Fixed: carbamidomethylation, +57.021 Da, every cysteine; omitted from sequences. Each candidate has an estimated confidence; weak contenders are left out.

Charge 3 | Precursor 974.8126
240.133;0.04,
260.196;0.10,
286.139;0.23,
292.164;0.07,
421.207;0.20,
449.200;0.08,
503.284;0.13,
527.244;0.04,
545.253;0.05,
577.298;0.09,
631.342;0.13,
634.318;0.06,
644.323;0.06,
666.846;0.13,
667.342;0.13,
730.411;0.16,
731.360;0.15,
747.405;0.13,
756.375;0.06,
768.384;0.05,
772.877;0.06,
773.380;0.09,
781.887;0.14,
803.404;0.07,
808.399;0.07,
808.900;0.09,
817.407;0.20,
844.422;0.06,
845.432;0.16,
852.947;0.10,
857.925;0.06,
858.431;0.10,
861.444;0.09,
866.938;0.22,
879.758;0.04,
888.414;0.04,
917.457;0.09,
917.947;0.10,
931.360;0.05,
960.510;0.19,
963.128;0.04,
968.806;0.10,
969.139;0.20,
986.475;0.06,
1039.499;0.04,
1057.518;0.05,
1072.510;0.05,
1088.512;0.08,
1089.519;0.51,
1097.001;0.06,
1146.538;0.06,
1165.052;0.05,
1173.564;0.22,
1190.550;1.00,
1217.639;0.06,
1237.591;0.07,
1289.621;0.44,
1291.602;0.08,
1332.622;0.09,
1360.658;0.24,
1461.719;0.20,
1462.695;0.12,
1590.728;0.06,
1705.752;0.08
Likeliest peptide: LGDYKGLNVEKDETAVTDEDVQNELK
Confidence in the match: secure
Modified residues: none
Elemental formula: C124H200N32O49
Error: +0.6 ppm
Protein match: Trigger factor (tig, A0ABM5LZT8)
Species: Bacillus atrophaeus
Measured neutral mass: 2921.416 Da
Labelled peaks:
- y2, 260.196
- b3, 286.139
- internal-YK, 292.164
- a4, 421.207
- b4, 449.200
- y4, 503.284
- y9(2+), 545.253
- b5, 577.298
- y5, 631.342
- b6, 634.318
- b12(2+), 666.846
- b12(2+)+i, 667.342
- y6, 730.411
- b13(2+), 731.360
- b7, 747.405
- b14-H2O(2+), 772.877
- b14-NH3(2+), 773.380
- b14(2+), 781.887
- b15-H2O(2+), 808.399
- b15-NH3(2+), 808.900
- b15(2+), 817.407
- b8-NH3, 844.422
- y7, 845.432
- b16-H2O(2+), 857.925
- b16-NH3(2+), 858.431
- b8, 861.444
- b16(2+), 866.938
- b17(2+), 917.457
- b9, 960.510
- p-H2O(3+), 968.806
- p-NH3(3+), 969.139
- b19(2+), 1039.499
- b10-NH3, 1072.510
- y19(2+), 1088.512
- y9, 1089.519
- b20(2+), 1097.001
- b21(2+), 1146.538
- y21-NH3(2+), 1165.052
- y21(2+), 1173.564
- y10, 1190.550
- b11, 1217.639
- y11, 1289.621
- y12, 1360.658
- b13, 1461.719
- y14, 1590.728
- y15, 1705.752

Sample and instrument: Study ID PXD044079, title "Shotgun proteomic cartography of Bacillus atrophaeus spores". organism=Bacillus atrophaeus ATCC 9372. Experimental condition: strain: ATCC 9372; material: spores; extract: SDS-PAGE single band, trypsin digest. enzyme=trypsin. Measurements were performed with Q Exactive HF as the instrument.